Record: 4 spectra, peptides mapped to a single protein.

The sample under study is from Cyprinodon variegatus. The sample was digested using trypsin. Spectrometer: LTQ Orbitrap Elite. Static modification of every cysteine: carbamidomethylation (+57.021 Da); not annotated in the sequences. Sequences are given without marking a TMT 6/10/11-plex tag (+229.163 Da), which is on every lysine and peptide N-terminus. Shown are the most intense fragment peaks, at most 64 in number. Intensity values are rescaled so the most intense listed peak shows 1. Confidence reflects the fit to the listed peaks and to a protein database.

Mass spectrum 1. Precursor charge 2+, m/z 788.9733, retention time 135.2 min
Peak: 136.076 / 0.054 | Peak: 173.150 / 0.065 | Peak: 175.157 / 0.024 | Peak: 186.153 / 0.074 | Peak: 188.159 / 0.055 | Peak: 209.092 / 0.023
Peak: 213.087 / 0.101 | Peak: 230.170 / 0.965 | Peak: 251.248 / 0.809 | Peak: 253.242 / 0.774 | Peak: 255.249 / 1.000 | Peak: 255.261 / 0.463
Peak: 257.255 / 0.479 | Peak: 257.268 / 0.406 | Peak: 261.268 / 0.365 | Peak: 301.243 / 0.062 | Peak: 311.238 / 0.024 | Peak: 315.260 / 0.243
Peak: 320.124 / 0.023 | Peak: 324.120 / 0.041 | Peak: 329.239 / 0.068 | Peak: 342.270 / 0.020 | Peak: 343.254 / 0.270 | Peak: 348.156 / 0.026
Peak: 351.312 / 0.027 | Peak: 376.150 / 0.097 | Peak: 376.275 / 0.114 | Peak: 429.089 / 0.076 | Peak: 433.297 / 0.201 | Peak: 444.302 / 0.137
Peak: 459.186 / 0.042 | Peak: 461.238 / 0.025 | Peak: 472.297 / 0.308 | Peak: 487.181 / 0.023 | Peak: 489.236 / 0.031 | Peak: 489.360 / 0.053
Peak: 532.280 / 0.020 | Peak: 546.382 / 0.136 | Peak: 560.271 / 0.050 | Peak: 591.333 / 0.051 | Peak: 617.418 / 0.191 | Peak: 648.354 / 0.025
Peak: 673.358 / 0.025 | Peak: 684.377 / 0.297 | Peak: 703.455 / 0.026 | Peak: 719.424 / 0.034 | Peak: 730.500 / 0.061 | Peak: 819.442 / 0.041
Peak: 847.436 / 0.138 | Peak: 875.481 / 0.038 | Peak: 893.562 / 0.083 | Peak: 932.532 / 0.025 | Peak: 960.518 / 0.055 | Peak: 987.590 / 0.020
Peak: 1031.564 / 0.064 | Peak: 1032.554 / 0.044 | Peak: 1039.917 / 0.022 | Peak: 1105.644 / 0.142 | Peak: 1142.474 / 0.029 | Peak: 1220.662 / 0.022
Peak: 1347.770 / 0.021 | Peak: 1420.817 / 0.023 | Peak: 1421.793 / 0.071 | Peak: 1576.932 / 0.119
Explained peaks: 376.275 y1 +K | 433.297 y2 +G | 546.382 y3 +L | 617.418 y4 +A | 730.500 y5 +L | 893.562 y6 +Y | 1105.644 y8 +PD | 343.254 b1 +L | 472.297 b2 +E | 684.377 b4 +PD | 847.436 b5 +Y | 960.518 b6 +L | 1031.564 b7 +A | 315.260 a1 | 444.302 a2 | 819.442 a5 | 932.532 a6 | 1576.932 precursor | 376.150 int. PDY | 489.236 int. PDYL | 560.271 int. PDYLA | 673.358 int. PDYLAL | 136.076 imm(Y) | 230.170 intact tag
Best hit: LEPDYLALGK
Conf.: almost certain

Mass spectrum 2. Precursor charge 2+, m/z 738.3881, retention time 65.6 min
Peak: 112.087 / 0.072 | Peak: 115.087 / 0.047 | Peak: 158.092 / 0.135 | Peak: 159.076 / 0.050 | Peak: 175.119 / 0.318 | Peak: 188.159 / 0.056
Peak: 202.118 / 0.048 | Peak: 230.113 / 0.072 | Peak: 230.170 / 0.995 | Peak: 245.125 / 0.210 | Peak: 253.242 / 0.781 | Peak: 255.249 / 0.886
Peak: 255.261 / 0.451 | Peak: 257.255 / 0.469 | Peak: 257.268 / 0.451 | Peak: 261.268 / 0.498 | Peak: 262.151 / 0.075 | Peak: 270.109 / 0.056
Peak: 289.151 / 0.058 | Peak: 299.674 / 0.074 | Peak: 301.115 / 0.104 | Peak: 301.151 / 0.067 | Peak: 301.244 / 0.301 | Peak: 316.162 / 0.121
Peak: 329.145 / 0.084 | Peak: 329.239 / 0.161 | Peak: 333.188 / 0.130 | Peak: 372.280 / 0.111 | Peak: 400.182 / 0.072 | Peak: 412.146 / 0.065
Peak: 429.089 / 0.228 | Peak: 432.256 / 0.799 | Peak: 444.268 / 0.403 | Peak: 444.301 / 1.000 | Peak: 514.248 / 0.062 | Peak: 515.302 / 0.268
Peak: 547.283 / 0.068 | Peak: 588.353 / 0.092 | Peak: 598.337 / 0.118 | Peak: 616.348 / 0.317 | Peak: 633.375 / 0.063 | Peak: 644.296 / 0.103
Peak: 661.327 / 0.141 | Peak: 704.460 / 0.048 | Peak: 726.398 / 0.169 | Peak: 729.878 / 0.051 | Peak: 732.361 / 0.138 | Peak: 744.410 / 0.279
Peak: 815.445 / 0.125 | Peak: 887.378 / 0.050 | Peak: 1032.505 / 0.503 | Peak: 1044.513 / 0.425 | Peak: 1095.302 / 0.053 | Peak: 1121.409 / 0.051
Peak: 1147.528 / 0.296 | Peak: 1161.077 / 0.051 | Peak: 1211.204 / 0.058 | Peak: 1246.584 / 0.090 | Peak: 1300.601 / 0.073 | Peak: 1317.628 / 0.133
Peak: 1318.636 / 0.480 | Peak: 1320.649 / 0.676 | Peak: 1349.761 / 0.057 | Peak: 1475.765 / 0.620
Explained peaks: 175.119 y1 +R | 262.151 y2 +S | 333.188 y3 +A | 432.256 y4 +V | 547.283 y5 +D | 661.327 y6 +N | 732.361 y7 +A | 1032.505 y10 +ATQ | 1147.528 y11 +D | 329.239 b1 +V | 444.268 b2 +D | 515.302 b3 +A | 616.348 b4 +T | 744.410 b5 +Q | 815.445 b6 +A | 1044.513 b8 +ND | 158.092 y1-NH3 | 245.125 y2-NH3 | 316.162 y3-NH3 | 644.296 y6-NH3 | 598.337 b4-H2O | 726.398 b5-H2O | 301.244 a1 | 588.353 a4 | 729.878 precursor-NH3^2 | 1475.765 precursor | 301.115 int. AND | 301.151 int. ATQ | 329.145 int. NDV | 400.182 int. ANDV | 112.087 imm(R-NH3) | 230.170 intact tag
Best hit: VDATQANDVASR
Conf.: almost certain

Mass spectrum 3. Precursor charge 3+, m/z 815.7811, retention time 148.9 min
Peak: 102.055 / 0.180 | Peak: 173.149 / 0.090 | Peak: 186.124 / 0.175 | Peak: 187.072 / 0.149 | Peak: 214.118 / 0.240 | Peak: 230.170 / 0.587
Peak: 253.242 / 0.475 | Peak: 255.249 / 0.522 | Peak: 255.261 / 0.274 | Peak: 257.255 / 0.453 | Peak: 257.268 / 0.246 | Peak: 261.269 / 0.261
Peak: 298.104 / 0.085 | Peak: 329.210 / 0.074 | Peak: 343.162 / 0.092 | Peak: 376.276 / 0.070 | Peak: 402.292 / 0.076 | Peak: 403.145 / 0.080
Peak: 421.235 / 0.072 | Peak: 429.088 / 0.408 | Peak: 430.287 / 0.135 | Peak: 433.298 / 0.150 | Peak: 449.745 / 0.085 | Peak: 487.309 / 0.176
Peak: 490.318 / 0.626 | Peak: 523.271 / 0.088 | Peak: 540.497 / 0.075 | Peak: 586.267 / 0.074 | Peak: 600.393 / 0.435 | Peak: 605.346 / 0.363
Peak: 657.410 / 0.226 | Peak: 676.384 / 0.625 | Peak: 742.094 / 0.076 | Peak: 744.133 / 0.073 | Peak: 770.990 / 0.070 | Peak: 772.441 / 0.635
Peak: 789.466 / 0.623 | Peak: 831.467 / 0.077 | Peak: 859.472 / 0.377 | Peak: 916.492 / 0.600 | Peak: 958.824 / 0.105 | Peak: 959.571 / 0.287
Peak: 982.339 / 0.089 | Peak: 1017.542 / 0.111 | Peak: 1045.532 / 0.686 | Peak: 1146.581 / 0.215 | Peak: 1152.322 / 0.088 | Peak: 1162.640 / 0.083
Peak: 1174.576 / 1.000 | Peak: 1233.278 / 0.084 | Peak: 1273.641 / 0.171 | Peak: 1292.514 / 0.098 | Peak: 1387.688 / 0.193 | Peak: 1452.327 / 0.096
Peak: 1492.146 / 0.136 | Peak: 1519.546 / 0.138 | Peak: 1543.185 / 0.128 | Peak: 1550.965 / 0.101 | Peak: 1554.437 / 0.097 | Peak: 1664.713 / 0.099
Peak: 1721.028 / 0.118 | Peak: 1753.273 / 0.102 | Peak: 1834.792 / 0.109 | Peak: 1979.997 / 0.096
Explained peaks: 376.276 y1 +K | 433.298 y2 +G | 490.318 y3 +G | 605.346 y4 +D | 676.384 y5 +A | 789.466 y6 +L | 959.571 y8 +GI | 430.287 b2 +SL | 487.309 b3 +G | 600.393 b4 +L | 657.410 b5 +G | 772.441 b6 +D | 859.472 b7 +S | 916.492 b8 +G | 1045.532 b9 +E | 1174.576 b10 +E | 1273.641 b11 +V | 1387.688 b12 +N | 402.292 a2 | 1017.542 a9 | 1146.581 a10 | 186.124 int. VN-CO | 187.072 int. GE | 214.118 int. VN | 343.162 int. EVN | 403.145 int. SGEE | 102.055 imm(E) | 230.170 intact tag
Best hit: SLGLGDSGEEVNVGILADGGK
Conf.: almost certain

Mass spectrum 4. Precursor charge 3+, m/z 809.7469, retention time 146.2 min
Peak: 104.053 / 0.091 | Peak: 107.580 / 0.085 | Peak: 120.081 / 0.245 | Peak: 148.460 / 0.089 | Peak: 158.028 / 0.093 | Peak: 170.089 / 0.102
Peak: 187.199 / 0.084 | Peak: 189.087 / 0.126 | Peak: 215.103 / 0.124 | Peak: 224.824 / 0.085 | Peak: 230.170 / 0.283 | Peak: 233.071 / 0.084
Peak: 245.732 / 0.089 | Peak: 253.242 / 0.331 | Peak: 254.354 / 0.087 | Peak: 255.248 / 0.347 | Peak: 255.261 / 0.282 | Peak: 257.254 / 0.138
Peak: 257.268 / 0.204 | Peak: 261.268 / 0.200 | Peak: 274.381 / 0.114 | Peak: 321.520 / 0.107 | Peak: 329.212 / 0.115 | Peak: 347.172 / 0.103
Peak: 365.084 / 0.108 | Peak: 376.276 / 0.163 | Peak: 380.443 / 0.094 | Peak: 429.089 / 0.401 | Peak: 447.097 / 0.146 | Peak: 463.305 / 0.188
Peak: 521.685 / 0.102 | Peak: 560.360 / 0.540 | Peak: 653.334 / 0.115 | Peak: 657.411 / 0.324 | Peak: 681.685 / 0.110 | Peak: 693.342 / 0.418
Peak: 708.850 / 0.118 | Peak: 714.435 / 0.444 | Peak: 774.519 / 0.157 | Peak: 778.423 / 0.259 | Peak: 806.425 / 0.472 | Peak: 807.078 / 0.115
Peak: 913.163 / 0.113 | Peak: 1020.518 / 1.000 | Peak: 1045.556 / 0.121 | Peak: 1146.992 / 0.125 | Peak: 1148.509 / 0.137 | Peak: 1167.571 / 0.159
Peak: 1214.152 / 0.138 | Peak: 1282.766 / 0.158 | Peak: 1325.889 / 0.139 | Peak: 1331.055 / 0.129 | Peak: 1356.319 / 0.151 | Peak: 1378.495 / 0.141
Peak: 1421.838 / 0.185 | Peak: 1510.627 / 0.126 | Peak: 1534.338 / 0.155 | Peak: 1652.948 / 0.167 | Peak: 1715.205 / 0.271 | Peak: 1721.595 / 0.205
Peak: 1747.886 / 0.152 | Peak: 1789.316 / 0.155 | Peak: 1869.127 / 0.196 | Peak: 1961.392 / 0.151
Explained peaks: 376.276 y1 +K | 463.305 y2 +S | 560.360 y3 +P | 657.411 y4 +P | 329.212 y4^2 | 714.435 y5 +G | 693.342 b4 | 806.425 b5 +I | 1020.518 b7 +VD | 104.053 imm(M) | 120.081 imm(F) | 230.170 intact tag
Best hit: ENYGIVDFMSEQAGPPSK
Conf.: almost certain

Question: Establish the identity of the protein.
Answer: Protein disulfide-isomerase A4 (A0A3Q2CL01).

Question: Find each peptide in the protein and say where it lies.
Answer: VDATQANDVASR (112-123), ENYGIVDFMSEQAGPPSK (263-280), SLGLGDSGEEVNVGILADGGK (456-476), LEPDYLALGK (553-562).

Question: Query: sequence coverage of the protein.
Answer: Coverage by residue: 61 of 636 (10%).